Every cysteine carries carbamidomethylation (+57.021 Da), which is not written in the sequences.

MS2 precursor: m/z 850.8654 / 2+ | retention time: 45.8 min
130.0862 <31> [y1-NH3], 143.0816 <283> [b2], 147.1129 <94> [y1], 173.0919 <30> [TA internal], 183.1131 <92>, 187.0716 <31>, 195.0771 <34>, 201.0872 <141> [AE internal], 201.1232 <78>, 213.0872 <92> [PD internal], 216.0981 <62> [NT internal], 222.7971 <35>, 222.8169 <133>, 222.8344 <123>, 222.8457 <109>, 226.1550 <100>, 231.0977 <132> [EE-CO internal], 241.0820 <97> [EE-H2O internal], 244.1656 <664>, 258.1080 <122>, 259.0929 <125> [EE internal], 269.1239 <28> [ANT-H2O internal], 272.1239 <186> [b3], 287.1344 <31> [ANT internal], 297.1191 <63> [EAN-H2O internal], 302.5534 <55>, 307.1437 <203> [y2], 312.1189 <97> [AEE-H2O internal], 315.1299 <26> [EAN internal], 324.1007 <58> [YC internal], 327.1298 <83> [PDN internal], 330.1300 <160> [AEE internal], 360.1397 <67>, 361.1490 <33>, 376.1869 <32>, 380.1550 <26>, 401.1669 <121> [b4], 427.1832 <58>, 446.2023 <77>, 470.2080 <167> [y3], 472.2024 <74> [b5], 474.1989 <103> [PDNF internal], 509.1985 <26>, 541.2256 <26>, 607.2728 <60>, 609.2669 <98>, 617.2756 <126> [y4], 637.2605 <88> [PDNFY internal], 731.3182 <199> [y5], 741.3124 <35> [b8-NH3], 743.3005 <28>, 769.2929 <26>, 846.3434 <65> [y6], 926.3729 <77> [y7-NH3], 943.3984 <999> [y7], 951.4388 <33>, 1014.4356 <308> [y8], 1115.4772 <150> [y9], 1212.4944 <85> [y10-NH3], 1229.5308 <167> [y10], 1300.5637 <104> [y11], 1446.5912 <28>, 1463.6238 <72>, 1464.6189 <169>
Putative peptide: AAEEANTAPDNFYCK
Chance of being right: 0.99
Mods: only the fixed ones; Chemical formula: C72H105N19O27S; Precursor error: +0.9 ppm; Explained intensity: 67%; Bond coverage: 13 of 14; From protein: Alanine aminotransferase 1 (KK1_034906, A0A151RM93)

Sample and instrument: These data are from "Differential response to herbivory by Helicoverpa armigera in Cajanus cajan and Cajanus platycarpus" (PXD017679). Derived from Cajanus cajan. Experimental condition: material: leaf. The proteins underwent trypsin digestion. Instrument of acquisition: Q Exactive HF.